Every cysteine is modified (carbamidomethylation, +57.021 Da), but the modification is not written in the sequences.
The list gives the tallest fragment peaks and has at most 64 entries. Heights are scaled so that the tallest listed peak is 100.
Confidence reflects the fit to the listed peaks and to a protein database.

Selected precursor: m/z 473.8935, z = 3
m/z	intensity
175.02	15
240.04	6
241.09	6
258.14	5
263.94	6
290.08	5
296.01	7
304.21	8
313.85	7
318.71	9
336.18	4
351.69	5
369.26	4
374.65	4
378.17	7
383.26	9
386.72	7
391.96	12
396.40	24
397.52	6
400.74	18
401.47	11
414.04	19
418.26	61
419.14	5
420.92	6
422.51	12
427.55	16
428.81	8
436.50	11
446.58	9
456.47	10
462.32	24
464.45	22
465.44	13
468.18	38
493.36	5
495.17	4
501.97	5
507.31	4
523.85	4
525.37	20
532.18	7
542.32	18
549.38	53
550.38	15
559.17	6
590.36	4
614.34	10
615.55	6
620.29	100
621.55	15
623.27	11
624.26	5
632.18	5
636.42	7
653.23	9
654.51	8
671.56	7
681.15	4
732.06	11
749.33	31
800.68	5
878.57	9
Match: RKEQEEAMNER
Confidence in the match: almost certain
PTMs: none | Formula: C55H94N20O22S | Matched intensity: 52% | Bonds covered: 7 of 10 | Measured neutral mass: 1418.659 Da
Assigned peaks: 175.02 [y1], 304.21 [y2], 418.26 [y3], 549.38 [y4], 620.29 [y5], 749.33 [y6], 542.32 [b4], 336.18 [b5^2+], 400.74 [b6^2+], 436.50 [b7^2+], 501.97 [b8^2+], 532.18 [y4-17], 525.37 [b4-17], 614.34 [b10-18^2+], 623.27 [b10^2+ or y10-18^2+], 468.18 [prec-18^3+], 419.14 [y3 isotope], 550.38 [y4 isotope]

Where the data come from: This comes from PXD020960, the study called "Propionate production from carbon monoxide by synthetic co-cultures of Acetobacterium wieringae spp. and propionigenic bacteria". Species listed for the study: Acetobacterium wieringae and Anaerotignum neopropionicum DSM 3847. Proteolysis was carried out with trypsin. Peptides were fragmented with CID and the spectra were recorded on LTQ Orbitrap. Fragment m/z values are accurate only to about 0.5.